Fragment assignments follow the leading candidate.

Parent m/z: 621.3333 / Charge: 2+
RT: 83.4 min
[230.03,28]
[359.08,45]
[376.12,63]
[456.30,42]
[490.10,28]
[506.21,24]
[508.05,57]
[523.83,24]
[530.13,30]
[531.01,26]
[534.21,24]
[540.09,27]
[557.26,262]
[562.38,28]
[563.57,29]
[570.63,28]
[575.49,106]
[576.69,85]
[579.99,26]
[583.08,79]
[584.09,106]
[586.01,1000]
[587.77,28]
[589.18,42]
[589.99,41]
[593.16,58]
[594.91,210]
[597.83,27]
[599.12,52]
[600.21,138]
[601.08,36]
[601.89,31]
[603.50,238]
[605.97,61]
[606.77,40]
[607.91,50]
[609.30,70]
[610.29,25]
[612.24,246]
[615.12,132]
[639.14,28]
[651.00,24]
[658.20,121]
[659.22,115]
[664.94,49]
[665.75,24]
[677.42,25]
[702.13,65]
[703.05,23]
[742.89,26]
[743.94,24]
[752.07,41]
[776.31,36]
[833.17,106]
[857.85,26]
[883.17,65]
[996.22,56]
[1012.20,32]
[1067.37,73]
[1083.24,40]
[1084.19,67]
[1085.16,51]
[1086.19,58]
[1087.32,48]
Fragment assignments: 612.24 prec-H2O²⁺ | 833.17 b5 | 1067.37 b7 | 702.13 b4 | 883.17 y7 | 996.22 b6 | 359.08 b1 | 639.14 y5 | 490.10 b2 | 540.09 y4 | 703.05 b4 isotope
Candidates, best first:
1. [TMT6plex]-EMLVMYAR (99%)
PTMs: a TMT 6/10/11-plex tag on the N-terminus; Molecular formula: C52[13C]4H93N12[15N]O14S2; Theoretical neutral mass: 1240.6511 Da; Mass error: +0.8 ppm; Cleavages seen: 7 of 7; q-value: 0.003; Residues the ladder does not order: none

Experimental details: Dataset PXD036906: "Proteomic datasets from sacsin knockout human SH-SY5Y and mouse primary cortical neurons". The origin of the sample is Mus musculus. The digestion used trypsin. How were the ions fragmented? By CID. The fragment scans are low resolution (about ±0.5 m/z).